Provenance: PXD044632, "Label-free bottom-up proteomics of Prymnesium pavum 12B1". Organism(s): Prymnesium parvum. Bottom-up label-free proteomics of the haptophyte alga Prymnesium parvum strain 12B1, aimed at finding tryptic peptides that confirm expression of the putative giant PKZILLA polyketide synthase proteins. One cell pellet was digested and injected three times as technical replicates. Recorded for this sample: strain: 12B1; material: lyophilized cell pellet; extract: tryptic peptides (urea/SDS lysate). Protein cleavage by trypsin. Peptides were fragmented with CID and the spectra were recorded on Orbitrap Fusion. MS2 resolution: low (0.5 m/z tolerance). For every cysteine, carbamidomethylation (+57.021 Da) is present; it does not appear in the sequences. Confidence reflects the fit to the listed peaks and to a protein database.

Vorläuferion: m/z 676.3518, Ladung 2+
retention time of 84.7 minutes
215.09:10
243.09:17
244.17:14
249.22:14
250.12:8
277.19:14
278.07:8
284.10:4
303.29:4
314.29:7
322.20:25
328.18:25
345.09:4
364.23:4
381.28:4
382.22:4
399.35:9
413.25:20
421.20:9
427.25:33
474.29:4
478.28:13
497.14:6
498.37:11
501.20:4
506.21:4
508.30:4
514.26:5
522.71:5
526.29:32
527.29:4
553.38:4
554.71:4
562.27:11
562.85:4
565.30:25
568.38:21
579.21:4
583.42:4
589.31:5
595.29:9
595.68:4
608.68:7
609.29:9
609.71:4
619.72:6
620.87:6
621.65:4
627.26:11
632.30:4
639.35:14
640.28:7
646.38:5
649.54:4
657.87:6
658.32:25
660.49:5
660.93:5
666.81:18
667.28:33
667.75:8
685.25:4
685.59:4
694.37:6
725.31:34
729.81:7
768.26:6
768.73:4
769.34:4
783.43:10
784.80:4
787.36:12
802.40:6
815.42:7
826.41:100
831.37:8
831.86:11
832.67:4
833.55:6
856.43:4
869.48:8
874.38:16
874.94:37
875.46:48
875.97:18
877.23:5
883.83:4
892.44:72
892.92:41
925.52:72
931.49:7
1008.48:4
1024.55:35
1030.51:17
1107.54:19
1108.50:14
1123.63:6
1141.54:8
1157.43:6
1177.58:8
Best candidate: IDVVVTCSGVFR - secure
Mods: only the fixed ones
Elemental formula: C59H98N16O18S
Calculated monoisotopic mass: 1350.6966 Da
Explained intensity: 44%
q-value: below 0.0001
From protein: magnesium chelatase (AB1Y20_016567, A0AB34ICV3)
Position in protein: 1103-1114
Peak assignments: 826.41 y7; 925.52 y8; 1024.55 y9; 725.31 y6; 427.25 b4; 667.28 precursor-H2O++; 526.29 b5; 322.20 y2; 565.30 y5; 328.18 b3; 1030.51 b10; 874.38 b8; 478.28 y4; 787.36 b7; 562.27 y10++; 498.37 a5; 627.26 b6; 609.29 b6-H2O; 399.35 a4; 421.20 y3; 1177.58 b11; 931.49 b9; 1123.63 y10; 527.29 b5 13C; 508.30 b5-H2O; 856.43 b8-H2O